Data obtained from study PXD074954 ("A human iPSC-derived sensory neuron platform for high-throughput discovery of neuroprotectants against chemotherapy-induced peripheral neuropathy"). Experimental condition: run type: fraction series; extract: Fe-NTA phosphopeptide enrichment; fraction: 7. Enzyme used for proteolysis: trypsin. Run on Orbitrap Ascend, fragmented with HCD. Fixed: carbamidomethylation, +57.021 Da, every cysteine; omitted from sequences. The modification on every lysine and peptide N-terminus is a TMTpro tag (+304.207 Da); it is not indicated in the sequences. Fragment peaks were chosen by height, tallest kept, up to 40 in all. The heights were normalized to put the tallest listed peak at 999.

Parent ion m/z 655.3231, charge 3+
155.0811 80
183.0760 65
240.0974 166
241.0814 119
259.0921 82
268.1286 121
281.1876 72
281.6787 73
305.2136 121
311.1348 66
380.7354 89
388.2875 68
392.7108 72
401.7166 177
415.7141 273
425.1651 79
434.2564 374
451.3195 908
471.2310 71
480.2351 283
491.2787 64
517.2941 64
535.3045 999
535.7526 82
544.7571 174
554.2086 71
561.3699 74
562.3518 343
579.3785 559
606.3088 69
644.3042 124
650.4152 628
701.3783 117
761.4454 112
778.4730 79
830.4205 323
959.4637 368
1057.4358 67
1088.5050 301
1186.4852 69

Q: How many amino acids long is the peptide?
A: Residues: 11.

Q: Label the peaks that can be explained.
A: 451.3195: y1; 579.3785: y2; 650.4152: y3; 778.4730: y4; 434.2564: b1; 535.3045: b2; 1057.4358: b6; 1186.4852: b7; 561.3699: y2-H2O; 562.3518: y2-NH3; 281.6787: y2-NH3 2+; 761.4454: y4-NH3; 517.2941: b2-H2O; 701.3783: b4-H3PO4; 830.4205: b5-H3PO4; 959.4637: b6-H3PO4; 1088.5050: b7-H3PO4; 241.0814: int(EE-H2O); 259.0921: int(EE); 305.2136: intact tag

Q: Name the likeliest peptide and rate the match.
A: ETPS(ph)EEEQAQK
P(correct): 98%
Could also be: none close